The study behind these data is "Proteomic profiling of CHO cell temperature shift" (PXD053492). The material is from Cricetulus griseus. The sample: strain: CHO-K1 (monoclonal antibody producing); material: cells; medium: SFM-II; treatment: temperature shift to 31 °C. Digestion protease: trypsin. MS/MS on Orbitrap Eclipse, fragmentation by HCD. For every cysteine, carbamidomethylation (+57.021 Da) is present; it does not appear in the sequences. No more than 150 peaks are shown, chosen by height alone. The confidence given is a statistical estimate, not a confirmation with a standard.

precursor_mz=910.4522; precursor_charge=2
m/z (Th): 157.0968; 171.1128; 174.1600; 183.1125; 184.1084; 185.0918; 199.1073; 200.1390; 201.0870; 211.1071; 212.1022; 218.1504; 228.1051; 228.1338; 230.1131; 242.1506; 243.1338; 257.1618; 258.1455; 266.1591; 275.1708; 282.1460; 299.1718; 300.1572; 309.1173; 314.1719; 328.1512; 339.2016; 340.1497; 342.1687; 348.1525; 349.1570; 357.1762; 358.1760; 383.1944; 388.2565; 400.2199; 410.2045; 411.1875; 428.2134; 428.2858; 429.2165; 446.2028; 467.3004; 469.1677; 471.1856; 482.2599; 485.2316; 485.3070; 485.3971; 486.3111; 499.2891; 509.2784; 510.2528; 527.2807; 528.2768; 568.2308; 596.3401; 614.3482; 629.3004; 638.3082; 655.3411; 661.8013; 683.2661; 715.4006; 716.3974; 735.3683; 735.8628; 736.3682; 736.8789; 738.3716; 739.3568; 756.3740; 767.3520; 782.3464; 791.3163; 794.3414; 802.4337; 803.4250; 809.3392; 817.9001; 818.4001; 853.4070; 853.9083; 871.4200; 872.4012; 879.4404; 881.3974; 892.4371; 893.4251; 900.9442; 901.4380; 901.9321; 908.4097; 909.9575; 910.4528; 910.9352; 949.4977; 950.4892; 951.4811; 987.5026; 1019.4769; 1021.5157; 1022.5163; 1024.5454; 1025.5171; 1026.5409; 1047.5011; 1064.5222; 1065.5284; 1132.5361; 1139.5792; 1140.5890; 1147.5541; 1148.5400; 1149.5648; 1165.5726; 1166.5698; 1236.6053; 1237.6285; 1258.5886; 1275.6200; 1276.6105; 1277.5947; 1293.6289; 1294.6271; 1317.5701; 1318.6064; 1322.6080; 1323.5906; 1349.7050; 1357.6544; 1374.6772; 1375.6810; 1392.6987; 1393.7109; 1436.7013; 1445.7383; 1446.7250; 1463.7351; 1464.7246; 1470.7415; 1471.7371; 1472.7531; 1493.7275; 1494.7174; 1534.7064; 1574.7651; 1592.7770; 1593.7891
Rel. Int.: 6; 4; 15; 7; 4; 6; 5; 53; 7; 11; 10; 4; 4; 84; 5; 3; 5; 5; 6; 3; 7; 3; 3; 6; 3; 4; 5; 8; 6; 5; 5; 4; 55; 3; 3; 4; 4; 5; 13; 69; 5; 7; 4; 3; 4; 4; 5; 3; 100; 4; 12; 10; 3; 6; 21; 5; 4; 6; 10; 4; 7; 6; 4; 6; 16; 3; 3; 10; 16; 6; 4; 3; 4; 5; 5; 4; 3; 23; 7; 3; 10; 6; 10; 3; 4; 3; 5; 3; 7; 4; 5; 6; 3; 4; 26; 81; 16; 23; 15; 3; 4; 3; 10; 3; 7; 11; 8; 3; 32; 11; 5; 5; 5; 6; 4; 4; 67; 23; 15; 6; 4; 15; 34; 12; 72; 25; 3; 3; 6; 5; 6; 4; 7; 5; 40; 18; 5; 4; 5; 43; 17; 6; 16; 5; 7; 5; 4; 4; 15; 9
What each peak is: 171.1128 [int(AV)] | 200.1390 [a2] | 201.0870 [int(EA)] | 211.1071 [b2-NH3] | 228.1338 [b2] | 230.1131 [int(QT)] | 242.1506 [int(LQ)] | 243.1338 [int(LE)] | 257.1618 [y2-H2O] | 258.1455 [y2-NH3] | 275.1708 [y2] | 282.1460 [int(EAV-H2O)] | 299.1718 [int(AVQ)] | 300.1572 [int(EAV)] | 314.1719 [int(LEA)] | 328.1512 [int(TEP)] | 339.2016 [int(PLQ)] | 340.1497 [b3-NH3] | 357.1762 [b3] | 358.1760 [b3 M+1] | 388.2565 [y3] | 400.2199 [a4] | 410.2045 [b4-H2O] | 411.1875 [b4-NH3] | 428.2134 [b4] | 429.2165 [b4 M+1] | 467.3004 [y4-H2O] | 485.3070 [y4] | 486.3111 [y4 M+1] | 499.2891 [a5] | 510.2528 [b5-NH3] | 527.2807 [b5] | 596.3401 [y5-H2O] | 614.3482 [y5] | 638.3082 [b6-NH3] | 655.3411 [b6] | 715.4006 [y6] | 716.3974 [y6 M+1] | 738.3716 [b7-H2O] | 739.3568 [b7-NH3] | 802.4337 [y7] | 853.4070 [b8-H2O] | 871.4200 [b8] | 910.4528 [p^2] | 949.4977 [y8] | 1047.5011 [y9-NH3] | 1064.5222 [y9] | 1065.5284 [y9 M+1] | 1147.5541 [y10-H2O] | 1148.5400 [y10-NH3] | 1165.5726 [y10] | 1166.5698 [y10 M+1] | 1275.6200 [y11-H2O] | 1276.6105 [y11-NH3] | 1293.6289 [y11] | 1294.6271 [y11 M+1] | 1374.6772 [y12-H2O] | 1375.6810 [y12-H2O M+1] | 1392.6987 [y12] | 1393.7109 [y12 M+1] | 1463.7351 [y13] | 1574.7651 [y14-H2O] | 1592.7770 [y14] | 1593.7891 [y14 M+1]
Leading candidate: NLEAVQTDFSTEPLQK
ID confidence: 0.99
Monoisotopic mass: 1818.9000 Da
Share of listed intensity explained: 69%
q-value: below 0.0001
Protein: Prolactin regulatory element-binding protein (Preb, G3GXS8)
Species: Cricetulus griseus
Probable co-eluting peptide: NPDGSLSQAAMMQSALAK (2+, m/z 910.44): 212.1022 [b2] | 218.1504 [y2] | 471.1856 [b5] | 879.4404 [y8] | 1021.5157 [y10] | 1236.6053 [y12]